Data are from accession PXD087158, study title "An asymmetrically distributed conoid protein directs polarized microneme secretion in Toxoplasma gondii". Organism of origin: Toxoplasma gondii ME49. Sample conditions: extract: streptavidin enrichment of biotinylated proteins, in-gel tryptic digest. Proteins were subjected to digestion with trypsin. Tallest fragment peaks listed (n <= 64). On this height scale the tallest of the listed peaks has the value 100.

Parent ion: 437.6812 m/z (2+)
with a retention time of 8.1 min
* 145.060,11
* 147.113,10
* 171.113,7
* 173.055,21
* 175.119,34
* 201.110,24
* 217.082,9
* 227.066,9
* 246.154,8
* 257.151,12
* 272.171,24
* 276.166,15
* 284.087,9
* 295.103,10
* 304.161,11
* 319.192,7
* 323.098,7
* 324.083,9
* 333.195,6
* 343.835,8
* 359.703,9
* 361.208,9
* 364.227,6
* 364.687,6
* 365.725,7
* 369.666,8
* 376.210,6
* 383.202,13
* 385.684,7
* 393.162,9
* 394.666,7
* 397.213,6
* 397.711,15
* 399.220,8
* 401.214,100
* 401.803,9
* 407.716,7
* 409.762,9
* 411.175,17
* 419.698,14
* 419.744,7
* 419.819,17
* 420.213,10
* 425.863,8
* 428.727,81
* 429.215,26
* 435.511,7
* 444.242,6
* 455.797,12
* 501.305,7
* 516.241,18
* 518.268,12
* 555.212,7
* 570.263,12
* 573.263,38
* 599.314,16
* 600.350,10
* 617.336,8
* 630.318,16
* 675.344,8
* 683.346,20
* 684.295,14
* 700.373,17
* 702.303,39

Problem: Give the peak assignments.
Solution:
401.21  y3
702.30  y6
573.26  y5
175.12  y1
173.06  b2
516.24  y4
684.30  y6-18
383.20  y3-18
304.16  y2
145.06  a2
284.09  b3-18

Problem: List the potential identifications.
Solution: GDEGDPER [99%]

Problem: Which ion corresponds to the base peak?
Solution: m/z 401.214 is due to y3, that is, the last 3 residues (PER), charge 1+.

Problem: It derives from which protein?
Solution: AP2 domain transcription factor AP2XI-2 (AP2XI2, A0A125YJB8), residues 2062 to 2069.